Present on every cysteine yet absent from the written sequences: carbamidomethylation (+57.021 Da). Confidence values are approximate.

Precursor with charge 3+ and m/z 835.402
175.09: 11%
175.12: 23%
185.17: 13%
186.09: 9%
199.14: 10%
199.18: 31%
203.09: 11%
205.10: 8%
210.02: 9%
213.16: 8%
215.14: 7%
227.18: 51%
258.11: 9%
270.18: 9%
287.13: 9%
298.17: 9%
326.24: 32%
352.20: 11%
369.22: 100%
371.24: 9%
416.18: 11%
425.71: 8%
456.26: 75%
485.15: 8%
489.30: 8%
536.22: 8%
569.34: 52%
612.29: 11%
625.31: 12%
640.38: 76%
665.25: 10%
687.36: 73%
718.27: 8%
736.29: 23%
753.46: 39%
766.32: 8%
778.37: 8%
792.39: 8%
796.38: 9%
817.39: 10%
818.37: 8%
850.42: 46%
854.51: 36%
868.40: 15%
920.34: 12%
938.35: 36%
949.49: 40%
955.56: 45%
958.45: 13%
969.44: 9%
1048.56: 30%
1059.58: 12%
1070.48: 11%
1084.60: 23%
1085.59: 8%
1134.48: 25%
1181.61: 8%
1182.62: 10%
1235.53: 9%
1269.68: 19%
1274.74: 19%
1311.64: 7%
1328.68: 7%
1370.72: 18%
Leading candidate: AMFGEEASDPVTGQETTLALSPPR
Probability correct: 0.99
PTMs: none
Molecular formula: C107H170N28O39S
Explained intensity: 53%
Source protein: Collagen alpha-1(XIV) chain (COL14A1, Q05707)
Protein positions: 516-539
Neutral mass: 2503.184 Da
Residues the ladder does not order: A1-M2, F3-E5, E6-D9, P10-V11, G13-Q14
Annotated peaks: 369.22 -> y(3), 640.38 -> y(6), 456.26 -> y(4), 569.34 -> y(5), 955.56 -> y(9), 753.46 -> y(7), 938.35 -> b(9), 854.51 -> y(8), 1134.48 -> b(11), 175.12 -> y(1), 1084.60 -> y(10), 1269.68 -> y(12), 1370.72 -> y(13), 920.34 -> b(9)-18, 203.09 -> b(2), 175.09 -> a(2), 352.20 -> y(3)-17, 416.18 -> int. TGQE, 287.13 -> int. TGQ, 186.09 -> int. GQ, 298.17 -> int. PVT, 1235.53 -> b(12), 258.11 -> int. QE, 205.10 -> int. FG, 536.22 -> b(5), 215.14 -> int. TL

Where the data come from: Sample origin: Homo sapiens. Ions fragmented via HCD.